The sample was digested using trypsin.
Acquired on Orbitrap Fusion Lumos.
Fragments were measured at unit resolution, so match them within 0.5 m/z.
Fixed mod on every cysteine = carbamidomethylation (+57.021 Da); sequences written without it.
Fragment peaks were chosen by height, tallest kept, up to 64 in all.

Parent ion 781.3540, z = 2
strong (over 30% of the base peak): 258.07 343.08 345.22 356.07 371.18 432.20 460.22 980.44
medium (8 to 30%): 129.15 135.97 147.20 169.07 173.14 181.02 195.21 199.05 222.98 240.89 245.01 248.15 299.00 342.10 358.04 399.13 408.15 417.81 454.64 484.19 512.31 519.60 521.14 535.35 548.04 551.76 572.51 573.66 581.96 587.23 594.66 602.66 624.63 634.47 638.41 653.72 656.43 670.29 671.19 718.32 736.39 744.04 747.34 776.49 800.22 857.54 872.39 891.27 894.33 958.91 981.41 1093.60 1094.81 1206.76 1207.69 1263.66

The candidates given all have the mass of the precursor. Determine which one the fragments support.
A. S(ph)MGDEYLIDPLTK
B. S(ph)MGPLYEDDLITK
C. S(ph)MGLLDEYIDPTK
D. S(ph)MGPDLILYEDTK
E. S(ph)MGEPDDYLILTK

Option C, S(ph)MGLLDEYIDPTK. Matched b and y ions per candidate: 7 for A, 6 for B, 13 for C, 6 for D and 9 for E.

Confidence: 0.99
Ions assigned:
147.20,y1
248.15,y2
345.22,y3
460.22,y4
736.39,y6
980.44,y8
1093.60,y9
1206.76,y10
1263.66,y11
299.00,b2
356.07,b3
129.15,y1-18
258.07,b3-98
371.18,b4-98
484.19,b5-98
135.97,imm Y
981.41,y8 M+1
1207.69,y10 M+1